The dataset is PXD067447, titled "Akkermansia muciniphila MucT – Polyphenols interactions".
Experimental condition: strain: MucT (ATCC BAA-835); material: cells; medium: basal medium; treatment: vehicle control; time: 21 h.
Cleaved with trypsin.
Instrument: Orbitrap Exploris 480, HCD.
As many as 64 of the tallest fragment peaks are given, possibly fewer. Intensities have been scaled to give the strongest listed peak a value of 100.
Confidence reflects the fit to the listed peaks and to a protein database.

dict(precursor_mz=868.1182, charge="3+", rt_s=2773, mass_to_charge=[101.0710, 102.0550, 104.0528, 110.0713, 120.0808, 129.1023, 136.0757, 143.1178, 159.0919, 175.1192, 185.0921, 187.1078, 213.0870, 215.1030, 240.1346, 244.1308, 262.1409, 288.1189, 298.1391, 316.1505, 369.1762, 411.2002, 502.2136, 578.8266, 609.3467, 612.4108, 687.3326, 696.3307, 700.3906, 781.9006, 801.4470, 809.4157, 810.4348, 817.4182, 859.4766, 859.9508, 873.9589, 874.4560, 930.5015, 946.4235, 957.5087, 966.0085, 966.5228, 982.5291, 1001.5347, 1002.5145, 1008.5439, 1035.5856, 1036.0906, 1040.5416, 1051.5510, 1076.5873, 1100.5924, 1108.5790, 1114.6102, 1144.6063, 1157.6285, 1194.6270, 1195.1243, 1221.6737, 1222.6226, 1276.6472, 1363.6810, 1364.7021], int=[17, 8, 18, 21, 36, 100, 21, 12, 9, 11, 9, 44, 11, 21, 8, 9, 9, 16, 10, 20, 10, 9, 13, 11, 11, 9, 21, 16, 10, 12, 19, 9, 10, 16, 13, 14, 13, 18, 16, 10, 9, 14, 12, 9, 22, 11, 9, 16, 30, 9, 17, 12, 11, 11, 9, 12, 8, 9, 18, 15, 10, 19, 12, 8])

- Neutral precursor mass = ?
  Taking the proton mass 1.00728 off the m/z and then multiplying by 3 gives 2601.333 Da.

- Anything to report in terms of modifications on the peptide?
  No modification to report.

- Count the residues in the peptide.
  A total of 25 residues.

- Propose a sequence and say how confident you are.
  DVTADVAALLAAQSPSVQKEFEQGK
ID confidence: 0.99

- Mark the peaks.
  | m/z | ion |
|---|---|
| 101.07 | imm Q |
| 102.06 | imm E |
| 120.08 | imm F |
| 129.10 | y1-H2O |
| 187.11 | a2 |
| 215.10 | b2 |
| 288.12 | internal TAD |
| 298.14 | b3-H2O |
| 316.15 | b3 |
| 369.18 | y6^2 |
| 502.21 | b5 |
| 781.90 | y14^2 |
| 817.42 | y15^2 |
| 873.96 | y16^2 |
| 874.46 | y16^2 iso1 |
| 930.50 | y17^2 |
| 957.51 | y18-NH3^2 |
| 966.01 | y18^2 |
| 1001.53 | y19^2 |
| 1040.54 | b11 |
| 1108.58 | y21^2 |
| 1194.63 | y23^2 |
| 1195.12 | y23^2 iso1 |
| 1222.62 | b13-NH3 |
| 1276.65 | y11 |
| 1363.68 | y12 |

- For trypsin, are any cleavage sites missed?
  Missed after K19; count 1.

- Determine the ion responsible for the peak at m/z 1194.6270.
  The signal at m/z 1194.6270 is annotated y23^2: the last 23 residues (TADVAALLAAQSPSVQKEFEQGK), charge 2+.

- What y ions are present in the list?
  y6, y11, y12, y14, y15, y16, y17, y18, y19, y21 and y23.